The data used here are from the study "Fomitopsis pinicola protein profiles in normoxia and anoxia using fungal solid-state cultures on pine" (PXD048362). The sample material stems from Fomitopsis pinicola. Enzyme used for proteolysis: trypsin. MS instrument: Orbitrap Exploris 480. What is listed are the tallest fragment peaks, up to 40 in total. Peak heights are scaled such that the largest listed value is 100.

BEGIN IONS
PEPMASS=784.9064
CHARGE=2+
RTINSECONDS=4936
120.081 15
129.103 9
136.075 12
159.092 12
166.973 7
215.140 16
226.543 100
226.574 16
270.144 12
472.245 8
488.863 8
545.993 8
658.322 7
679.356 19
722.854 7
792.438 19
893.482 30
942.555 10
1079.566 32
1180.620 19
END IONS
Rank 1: SSLTTWTLYLNGGR - 90%
Modified residues: none | Calculated monoisotopic mass: 1567.7995 Da | Mass error: -0.8 ppm | Intensity explained: 51% | Bonds covered: 5 of 13 | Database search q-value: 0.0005 | Observed mass: 1567.798 Da | Residues whose order the peaks leave open: S1-T4, Y9-R14
Fragment ions: y9 1079.57, y8 893.48, y6 679.36, y10 1180.62, y7 792.44, internal LT 215.14, immonium W 159.09, immonium Y 136.08, b3-H2O 270.14, b5-H2O 472.25, b6-H2O 658.32